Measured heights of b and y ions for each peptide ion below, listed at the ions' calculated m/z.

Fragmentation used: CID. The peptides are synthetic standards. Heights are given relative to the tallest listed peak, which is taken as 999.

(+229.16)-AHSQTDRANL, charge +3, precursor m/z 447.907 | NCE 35
219.64	115	b2++
246.14	16	y2+
263.15	197	b3++
301.21	82	b1+
317.18	33	y3+
327.18	197	b4++
345.18	49	y6++
377.71	82	b5++
409.21	82	y7++
435.22	213	b6++
438.27	999	b2+
473.28	82	y4+
513.27	49	b7++
521.26	16	y9++
525.30	115	b3+
548.79	98	b8++
588.31	164	y5+
605.81	524	b9++
653.36	16	b4+
689.36	590	y6+
817.42	82	y7+
904.45	33	y8+

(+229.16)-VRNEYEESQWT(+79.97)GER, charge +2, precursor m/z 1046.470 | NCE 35
329.24	20	b1+
361.18	480	y3+
485.34	100	b2+
542.20	70	y4+
575.29	20	b7++
599.38	160	b3+
601.23	50	y9++
618.81	50	b8++
682.76	130	y10++
728.43	529	b4+
747.28	30	y11++
775.88	30	b10++
804.30	40	y12++
856.33	50	y6+
866.38	40	b11++
882.35	90	y13++
891.49	220	b5+
894.89	30	b12++
943.37	460	y7+
959.41	270	b13++
1020.53	729	b6+
1072.41	50	y8+
1149.57	999	b7+
1201.45	10	y9+
1236.61	70	b8+
1364.66	320	b9+
1493.56	30	y11+
1550.74	190	b10+
1607.60	60	y12+
1731.76	30	b11+
1763.70	10	y13+
1788.78	20	b12+
1917.82	140	b13+

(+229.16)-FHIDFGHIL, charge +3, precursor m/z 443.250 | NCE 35
245.19	70	y2+
257.65	70	b2++
314.19	50	b3++
371.71	240	b4++
377.24	20	b1+
407.73	80	y7++
473.75	30	b6++
514.30	320	b2+
542.28	999	b7++
586.33	120	y5+
598.82	60	b8++
701.36	160	y6+
742.41	30	b4+
814.45	20	y7+
889.48	10	b5+
946.50	50	b6+

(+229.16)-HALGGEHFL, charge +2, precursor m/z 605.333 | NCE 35
279.17	20	y2+
367.23	20	b1+
397.72	30	b6++
416.23	60	y3+
438.27	30	b2+
466.25	999	b7++
539.79	839	b8++
551.35	50	b3+
659.31	30	y6+
665.39	20	b5+
772.40	20	y7+
794.44	210	b6+
843.44	20	y8+
931.49	70	b7+

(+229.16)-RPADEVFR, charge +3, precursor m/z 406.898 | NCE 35
175.12	150	y1+
193.64	60	b1++
277.68	40	b3++
322.19	170	y2+
335.20	999	b4++
368.68	20	y6++
386.27	100	b1+
399.72	290	b5++
417.21	20	y7++
421.26	210	y3+
449.25	270	b6++
522.79	410	b7++
550.30	470	y4+
554.36	10	b3+
665.33	100	y5+
736.36	20	y6+
833.42	40	y7+
897.50	30	b6+

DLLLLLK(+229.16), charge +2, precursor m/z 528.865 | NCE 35
229.12	40	b2+
342.20	230	b3+
376.28	999	y1+
414.81	100	y5++
455.29	420	b4+
471.35	20	y6++
489.36	979	y2+
568.37	839	b5+
602.44	529	y3+
681.45	759	b6+
715.53	140	y4+
828.61	10	y5+